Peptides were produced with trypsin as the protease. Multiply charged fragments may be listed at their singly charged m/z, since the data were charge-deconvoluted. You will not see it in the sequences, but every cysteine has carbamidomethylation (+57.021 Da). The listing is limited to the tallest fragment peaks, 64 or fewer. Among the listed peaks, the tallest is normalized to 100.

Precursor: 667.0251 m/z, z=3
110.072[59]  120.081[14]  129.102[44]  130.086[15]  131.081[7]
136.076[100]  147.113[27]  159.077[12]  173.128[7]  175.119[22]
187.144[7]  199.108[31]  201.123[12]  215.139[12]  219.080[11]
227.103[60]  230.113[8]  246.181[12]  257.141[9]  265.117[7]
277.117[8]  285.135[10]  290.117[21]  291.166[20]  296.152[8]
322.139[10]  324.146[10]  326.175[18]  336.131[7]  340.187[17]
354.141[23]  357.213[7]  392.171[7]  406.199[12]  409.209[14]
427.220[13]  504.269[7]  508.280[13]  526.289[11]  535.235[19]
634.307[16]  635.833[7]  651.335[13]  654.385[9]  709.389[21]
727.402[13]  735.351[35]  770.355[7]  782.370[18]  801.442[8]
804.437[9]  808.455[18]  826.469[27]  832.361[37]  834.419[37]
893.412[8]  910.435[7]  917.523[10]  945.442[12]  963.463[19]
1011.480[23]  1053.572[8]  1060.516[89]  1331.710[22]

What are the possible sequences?
- ATKPELSVIPEVTVEDGSK (near certain)

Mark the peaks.
* 129.102 = y1-H2O
* 130.086 = y1-NH3
* 147.113 = y1
* 291.166 = y3
* 340.187 = internal-PEL
* 427.220 = internal-PELS
* 526.289 = internal-PELSV
* 535.235 = y5
* 634.307 = y6
* 709.389 = b7-H2O
* 727.402 = b7
* 735.351 = y7
* 808.455 = b8-H2O
* 826.469 = b8
* 834.419 = y8
* 963.463 = y9
* 1060.516 = y10